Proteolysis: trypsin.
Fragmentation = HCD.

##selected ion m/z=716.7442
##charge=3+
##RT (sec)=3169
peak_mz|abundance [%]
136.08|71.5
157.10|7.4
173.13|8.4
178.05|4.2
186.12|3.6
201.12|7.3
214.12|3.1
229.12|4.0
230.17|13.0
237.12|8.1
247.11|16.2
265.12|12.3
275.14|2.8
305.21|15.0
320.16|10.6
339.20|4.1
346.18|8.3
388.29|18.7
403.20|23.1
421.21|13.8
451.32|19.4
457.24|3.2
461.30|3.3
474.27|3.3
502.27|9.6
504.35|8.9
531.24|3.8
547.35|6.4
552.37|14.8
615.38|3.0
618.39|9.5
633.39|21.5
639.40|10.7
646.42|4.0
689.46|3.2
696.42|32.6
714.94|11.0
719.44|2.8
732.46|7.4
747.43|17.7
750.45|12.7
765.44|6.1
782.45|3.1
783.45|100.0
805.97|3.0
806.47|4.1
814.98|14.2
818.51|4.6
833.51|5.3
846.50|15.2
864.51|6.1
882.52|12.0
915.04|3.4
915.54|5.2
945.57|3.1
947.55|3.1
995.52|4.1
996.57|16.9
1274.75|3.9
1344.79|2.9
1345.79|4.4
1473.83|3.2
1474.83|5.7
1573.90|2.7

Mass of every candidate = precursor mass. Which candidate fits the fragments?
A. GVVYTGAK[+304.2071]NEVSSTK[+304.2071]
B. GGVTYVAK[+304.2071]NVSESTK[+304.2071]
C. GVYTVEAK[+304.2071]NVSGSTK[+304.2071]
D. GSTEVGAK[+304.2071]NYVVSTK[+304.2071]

GVYTVEAK[+304.2071]NVSGSTK[+304.2071], candidate C. Matches (b and y ions) = 6 for A, 4 for B, 15 for C and 4 for D.

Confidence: confident
Ions assigned: y5 = 783.45 | imm(Y) = 136.08 | y4 = 696.42 | b4-H2O = 403.20 | EAK[+304.2071] internal = 633.39 | y1 = 451.32 | EAK[+304.2071]N internal = 747.43 | y7 = 996.57 | YT-H2O internal = 247.11 | intact tag = 305.21 | y2 = 552.37 | y10^2 = 814.98 | b4 = 421.21 | y9^2 = 750.45 | YT internal = 265.12 | y6 = 882.52 | y8^2 = 714.94 | y3 = 639.40 | b3 = 320.16 | b5-H2O = 502.27 | AK[+304.2071]N internal = 618.39 | AK[+304.2071] internal = 504.35 | TV-CO internal = 173.13 | YT-CO internal = 237.12 | VEAK[+304.2071] internal = 732.46 | b2 = 157.10 | TV internal = 201.12 | K[+304.2071]N internal = 547.35 | y11^2 = 864.51 | y5-H2O = 765.44 | y12^2+i = 915.54 | y10-NH3^2 = 806.47 | VE internal = 229.12 | K[+304.2071]NV internal = 646.42 | NV-CO internal = 186.12 | y12^2 = 915.04 | NV internal = 214.12 | EAK[+304.2071]-H2O internal = 615.38 | y10-H2O^2 = 805.97